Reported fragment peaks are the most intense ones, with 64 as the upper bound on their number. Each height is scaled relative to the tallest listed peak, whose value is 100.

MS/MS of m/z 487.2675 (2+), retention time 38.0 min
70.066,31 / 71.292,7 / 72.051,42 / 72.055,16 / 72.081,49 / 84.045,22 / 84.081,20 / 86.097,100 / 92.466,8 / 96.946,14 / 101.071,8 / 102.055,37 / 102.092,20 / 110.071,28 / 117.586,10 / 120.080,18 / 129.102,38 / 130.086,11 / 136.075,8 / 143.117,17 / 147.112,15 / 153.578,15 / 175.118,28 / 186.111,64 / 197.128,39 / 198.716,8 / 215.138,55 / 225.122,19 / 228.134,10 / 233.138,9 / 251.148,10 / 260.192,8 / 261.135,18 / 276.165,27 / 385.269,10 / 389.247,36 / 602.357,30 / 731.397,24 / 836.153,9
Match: ELENVLTR (99%)
Calculated mass: 972.5240 Da
Mass error: -3.7 ppm
Backbone bonds with an ion: 5 of 7
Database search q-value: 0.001
Taxon: Nitrospira moscoviensis
Observed mass: 972.520 Da
Order not fixed by the main ion series: E1-L2, N4-V5
Labelled peaks: 72.081 (imm V) | 84.045 (imm E-H2O) | 86.097 (imm L/I) | 102.055 (a1+) | 175.118 (y1+) | 215.138 (a2+) | 225.122 (b2-H2O+) | 276.165 (y2+) | 389.247 (y3+) | 602.357 (y5+) | 731.397 (y6+)

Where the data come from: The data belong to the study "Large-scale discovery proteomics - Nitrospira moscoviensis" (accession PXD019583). Organism(s): Nitrospira moscoviensis. The sample: run type: fraction series; strain: M-1; genome: NZ_CP011801.1; material: cells; medium: NOB mineral salts medium with nitrite; setting: membrane bioreactor, steady state; extract: soluble protein fraction, high pH reversed-phase fractionated; fraction: high pH fraction 8. Digested with trypsin. Analysis was carried out on Q Exactive.